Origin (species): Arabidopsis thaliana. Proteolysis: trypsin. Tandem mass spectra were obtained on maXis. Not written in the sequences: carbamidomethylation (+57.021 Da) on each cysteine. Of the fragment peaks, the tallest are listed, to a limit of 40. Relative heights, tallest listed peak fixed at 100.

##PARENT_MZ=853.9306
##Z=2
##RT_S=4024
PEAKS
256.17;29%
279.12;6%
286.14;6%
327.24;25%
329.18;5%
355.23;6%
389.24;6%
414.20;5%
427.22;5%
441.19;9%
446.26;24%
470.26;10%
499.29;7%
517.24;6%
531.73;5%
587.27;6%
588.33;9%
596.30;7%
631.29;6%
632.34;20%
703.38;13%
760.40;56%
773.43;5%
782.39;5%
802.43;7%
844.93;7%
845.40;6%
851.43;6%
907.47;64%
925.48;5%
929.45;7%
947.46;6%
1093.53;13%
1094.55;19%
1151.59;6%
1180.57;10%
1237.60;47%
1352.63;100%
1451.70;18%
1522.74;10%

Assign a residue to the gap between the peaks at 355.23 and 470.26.
It works out to 115.03, which fits aspartate (D) (residue mass 115.03).

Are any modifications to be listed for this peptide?
None to report.

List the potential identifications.
LAAVDGSWFGAWGLEK, firm, 99%

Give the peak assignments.
y3 +LEK 389.24
y4 +G 446.26
y5 +W 632.34
y6 +A 703.38
y7 +G 760.40
y8 +F 907.47
y9 +W 1093.53
y10 +S 1180.57
y11 +G 1237.60
y12 +D 1352.63
y13 +V 1451.70
y14 +A 1522.74
b3 +LAA 256.17
b4 +V 355.23
b5 +D 470.26
b9 947.46
b7-H2O 596.30
b8-H2O 782.39
b9-H2O 929.45
a4 327.24
precursor-H2O++ 844.93
precursor-NH3++ 845.40
int(AVD) 286.14

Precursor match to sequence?
By calculation the m/z is 853.9305, which means an error of +0.1 ppm.